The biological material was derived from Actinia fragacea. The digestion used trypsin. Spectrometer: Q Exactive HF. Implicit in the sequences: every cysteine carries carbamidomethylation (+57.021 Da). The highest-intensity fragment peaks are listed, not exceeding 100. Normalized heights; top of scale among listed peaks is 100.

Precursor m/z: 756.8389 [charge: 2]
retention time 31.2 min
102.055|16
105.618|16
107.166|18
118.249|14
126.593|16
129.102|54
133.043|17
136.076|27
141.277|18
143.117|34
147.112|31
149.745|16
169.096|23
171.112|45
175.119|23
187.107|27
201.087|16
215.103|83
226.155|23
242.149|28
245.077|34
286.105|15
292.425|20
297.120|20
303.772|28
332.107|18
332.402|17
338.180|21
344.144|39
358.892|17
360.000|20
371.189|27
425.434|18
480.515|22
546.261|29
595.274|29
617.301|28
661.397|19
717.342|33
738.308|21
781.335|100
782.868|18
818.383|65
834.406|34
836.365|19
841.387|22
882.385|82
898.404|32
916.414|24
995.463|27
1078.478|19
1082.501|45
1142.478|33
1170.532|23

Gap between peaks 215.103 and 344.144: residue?
The two peaks differ by 129.041; this matches glutamate (E), residue mass 129.043.

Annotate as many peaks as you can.
  147.112 y1 +K
  595.274 y5
  781.335 y7 +GE
  882.385 y8 +T
  995.463 y9 +L
  1082.501 y10 +S
  215.103 b2 +VD
  344.144 b3 +E
  129.102 y1-H2O
  717.342 y7-CH4SO
  818.383 y8-CH4SO
  187.107 a2
  332.107 internal-DES
  102.055 imm. E

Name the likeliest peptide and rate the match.
* VDESSLTGESDM(+15.99)VK (0.99)

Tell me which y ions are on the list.
y1, y5, y7, y8, y9 and y10.

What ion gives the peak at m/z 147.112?
At m/z 147.112: y1, corresponding to the last residue (K), charge 1+.

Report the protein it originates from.
Calcium-transporting ATPase (LOC116299016, A0A6P8ICL2, Actinia tenebrosa), residues 226 to 239.